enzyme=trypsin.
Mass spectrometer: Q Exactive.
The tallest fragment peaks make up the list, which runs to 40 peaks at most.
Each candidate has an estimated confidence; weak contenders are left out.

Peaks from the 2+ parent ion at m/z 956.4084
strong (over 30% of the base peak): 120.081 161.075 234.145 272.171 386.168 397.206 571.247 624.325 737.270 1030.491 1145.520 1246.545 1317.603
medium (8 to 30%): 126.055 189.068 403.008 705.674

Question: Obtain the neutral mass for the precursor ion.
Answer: 1910.802 Da. Working: subtract the proton mass 1.00728 from the m/z, then multiply by 2.

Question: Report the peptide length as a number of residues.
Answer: It contains 17 residues.

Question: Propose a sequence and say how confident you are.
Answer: GMDSGFATDDQYNIYSK
Conf.: confident, 99%
Competing matches: none in contention

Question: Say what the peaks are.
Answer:
120.081	Imm-F
161.075	a2
189.068	b2
234.145	y2
397.206	y3
624.325	y5
1030.491	y8
1145.520	y9
1246.545	y10
1317.603	y11